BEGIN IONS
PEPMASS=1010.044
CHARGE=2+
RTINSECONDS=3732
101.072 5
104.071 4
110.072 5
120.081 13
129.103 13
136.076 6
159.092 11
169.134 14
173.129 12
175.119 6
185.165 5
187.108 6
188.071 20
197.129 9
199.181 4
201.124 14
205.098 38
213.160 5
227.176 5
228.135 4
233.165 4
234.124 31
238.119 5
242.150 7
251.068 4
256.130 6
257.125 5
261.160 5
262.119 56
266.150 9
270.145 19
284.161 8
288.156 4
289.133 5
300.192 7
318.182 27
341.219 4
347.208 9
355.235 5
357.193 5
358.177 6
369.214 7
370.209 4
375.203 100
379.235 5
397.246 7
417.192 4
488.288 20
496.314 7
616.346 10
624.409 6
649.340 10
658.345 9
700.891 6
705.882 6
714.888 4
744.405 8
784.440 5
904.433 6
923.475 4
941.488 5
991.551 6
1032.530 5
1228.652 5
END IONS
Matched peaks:
205.098	y1 +W
318.182	y2 +L
262.119	b2 +NF
375.203	b3 +L
488.288	b4 +L
616.346	b5 +Q
744.405	b6 +Q
904.433	b7 +C[+57.0215]
1032.530	b8 +K
1228.652	b10 +PV
658.345	b11(2+) +S
714.888	b12(2+) +L
357.193	b3-H2O
358.177	b3-NH3
649.340	b11-H2O(2+)
705.882	b12-H2O(2+)
234.124	a2
347.208	a3
169.134	internal-PV-CO
173.129	internal-SL-CO
185.165	internal-LV-CO
187.108	internal-VS
197.129	internal-PV
199.181	internal-LL-CO
201.124	internal-SL
213.160	internal-LV
227.176	internal-LL
233.165	internal-FL-CO
242.150	internal-LQ
257.125	internal-QQ
261.160	internal-FL
266.150	internal-PVS-H2O
270.145	internal-SSL-H2O
284.161	internal-PVS
288.156	internal-SSL
289.133	internal-C[+57.0215]K
300.192	internal-VSL
355.235	internal-LLQ
370.209	internal-LQQ
397.246	internal-PVSL
417.192	internal-QC[+57.0215]K
496.314	internal-PVSLV
101.072	Imm-Q
120.081	Imm-F
159.092	Imm-W
Proposed sequence: NFLLQQC[+57.0215]KPVSLVSSLW - 99%
Modified residues: carbamidomethylation on C7; Share of listed intensity explained: 82%; Backbone bonds with an ion: 12 of 16; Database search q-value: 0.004; Cleavage: one end was not made by the enzyme; Order not shown by the fragments: N1-F2, P9-V10, V13-S15

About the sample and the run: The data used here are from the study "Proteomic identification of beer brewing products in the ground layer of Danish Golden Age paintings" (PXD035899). Sample conditions: material: painting ground layer (canvas). The digesting enzyme was trypsin. Fragmentation by HCD; spectra measured on Q Exactive HF.